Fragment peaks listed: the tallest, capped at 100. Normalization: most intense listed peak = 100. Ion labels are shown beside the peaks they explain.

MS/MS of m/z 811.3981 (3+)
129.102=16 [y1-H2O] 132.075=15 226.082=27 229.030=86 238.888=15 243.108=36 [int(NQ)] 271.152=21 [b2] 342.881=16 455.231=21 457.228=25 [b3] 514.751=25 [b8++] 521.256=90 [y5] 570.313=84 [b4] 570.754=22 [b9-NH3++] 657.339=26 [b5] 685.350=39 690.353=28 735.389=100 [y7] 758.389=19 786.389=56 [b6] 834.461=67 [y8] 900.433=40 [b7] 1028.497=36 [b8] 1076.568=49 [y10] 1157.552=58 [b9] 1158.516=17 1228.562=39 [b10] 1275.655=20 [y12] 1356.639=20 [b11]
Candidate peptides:
* RNWISENQEAQNQVTISASEK, 99%
Mods: none; Elemental formula: C101H162N32O38; Theoretical neutral mass: 2431.1728 Da; Precursor mass error: -0.1 ppm; Explained intensity: 75%; Backbone bonds with an ion: 13 of 20; From protein: PEX5-related protein (PEX5L, Q8IYB4); Position in protein: 293-313; Protein's organism: Homo sapiens

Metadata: Biological source: Homo sapiens. Sample conditions: material: frontal cortex; clinical group: Alzheimer's disease. Protease for the digest: trypsin. Note that the data were acquired on Orbitrap Eclipse with HCD fragmentation.